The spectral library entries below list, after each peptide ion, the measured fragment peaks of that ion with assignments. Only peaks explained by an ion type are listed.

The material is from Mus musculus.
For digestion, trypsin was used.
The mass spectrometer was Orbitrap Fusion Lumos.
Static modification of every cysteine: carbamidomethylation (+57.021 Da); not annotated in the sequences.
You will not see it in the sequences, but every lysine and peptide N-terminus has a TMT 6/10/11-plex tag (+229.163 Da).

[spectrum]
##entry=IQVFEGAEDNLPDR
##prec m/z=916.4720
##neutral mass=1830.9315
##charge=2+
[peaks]
175.118 = 48 <y1>
230.170 = 100 <tag ion>
273.119 = 7 <y2-NH3>
315.259 = 24 <a1>
343.254 = 30 <b1>
370.171 = 17 <y3-NH3>
387.198 = 15 <y3>
443.319 = 8 <a2>
471.313 = 45 <b2>
542.386 = 10 <a3>
570.381 = 14 <b3>
614.325 = 43 <y5>
717.448 = 8 <b4>
729.353 = 11 <y6>
903.518 = 6 <b6>
986.455 = 11 <y9>
1218.620 = 10 <b9>
1332.663 = 8 <b10>
1489.687 = 6 <y13>
How sure: very high

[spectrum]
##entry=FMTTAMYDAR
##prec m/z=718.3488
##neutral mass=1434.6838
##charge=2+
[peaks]
104.053 = 2 <imm. M>
112.087 = 2 <imm. R-NH3>
136.075 = 9 <imm. Y>
157.108 = 2 <y1-H2O>
158.092 = 7 <y1-NH3>
175.119 = 25 <y1>
229.129 = 9 <y2-NH3>
230.170 = 48 <tag ion>
246.156 = 100 <y2>
279.097 = 3 <int YD>
344.156 = 3 <y3-NH3>
349.244 = 8 <a1>
361.183 = 3 <y3>
377.239 = 15 <b1>
480.283 = 3 <a2>
508.280 = 10 <b2>
524.248 = 3 <y4>
609.328 = 8 <b3>
682.382 = 3 <a4>
692.364 = 4 <b4-H2O>
710.375 = 11 <b4>
781.413 = 22 <b5>
912.452 = 5 <b6>
928.418 = 4 <y8>
1059.459 = 4 <y9>
1190.544 = 6 <b8>
How sure: very high

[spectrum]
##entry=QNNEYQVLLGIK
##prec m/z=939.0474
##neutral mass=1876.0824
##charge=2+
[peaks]
230.170 = 100 <tag ion>
330.234 = 13 <a1>
358.228 = 41 <b1>
376.275 = 46 <y1>
472.270 = 12 <b2>
489.358 = 19 <y2>
546.381 = 45 <y3>
586.313 = 24 <b3>
659.465 = 41 <y4>
687.362 = 20 <a4>
715.356 = 58 <b4>
772.545 = 17 <y5>
878.418 = 26 <b5>
930.535 = 22 <p-NH3++>
978.483 = 17 <a6>
1006.476 = 79 <b6>
1077.549 = 19 <a7>
1105.547 = 48 <b7>
1218.630 = 42 <b8>
1331.706 = 13 <b9>
1388.738 = 16 <b10>
How sure: very high